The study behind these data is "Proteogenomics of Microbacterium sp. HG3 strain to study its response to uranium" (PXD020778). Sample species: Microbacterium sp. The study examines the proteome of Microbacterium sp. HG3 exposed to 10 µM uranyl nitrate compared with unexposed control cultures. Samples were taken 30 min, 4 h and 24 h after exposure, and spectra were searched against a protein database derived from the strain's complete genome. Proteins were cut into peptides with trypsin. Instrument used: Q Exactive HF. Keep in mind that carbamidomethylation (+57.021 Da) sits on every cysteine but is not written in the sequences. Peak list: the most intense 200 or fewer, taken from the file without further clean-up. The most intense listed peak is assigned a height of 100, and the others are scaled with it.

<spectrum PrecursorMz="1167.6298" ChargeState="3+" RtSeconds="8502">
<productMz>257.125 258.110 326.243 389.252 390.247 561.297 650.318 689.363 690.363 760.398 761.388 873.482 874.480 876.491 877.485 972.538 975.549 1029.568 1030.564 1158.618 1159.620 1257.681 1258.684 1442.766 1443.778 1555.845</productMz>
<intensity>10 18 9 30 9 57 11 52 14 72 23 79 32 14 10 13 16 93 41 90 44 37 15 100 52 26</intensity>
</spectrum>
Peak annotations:
389.25 → y3 +TLR
561.30 → y5 +GD
689.36 → y6 +Q
760.40 → y7 +A
873.48 → y8 +L
972.54 → y9 +V
1029.57 → y10 +G
1158.62 → y11 +E
1257.68 → y12 +V
1442.77 → y14 +GQ
1555.85 → y15 +L
326.24 → b3 +LIV
876.49 → b8
975.55 → b9 +V
257.13 → int. GAQ
258.11 → int. QE
690.36 → y6 M+1
874.48 → y8 M+1
1030.56 → y10 M+1
1159.62 → y11 M+1
1258.68 → y12 M+1
1443.78 → y14 M+1
First choice: LIVSTYQAVSGSGLAGAQELLGQVEGVLAQGDTLR
P(correct): 0.90
Other candidates: -
PTMs: none
Chemical formula: C152H254N42O52
Explained intensity: 95%
Backbone bonds with an ion: 14 of 34
Neutral mass: 3499.868 Da
Residues whose order the peaks leave open: L1-V3, S4-A8, S10-L20, G22-Q23, G31-D32, T33-R35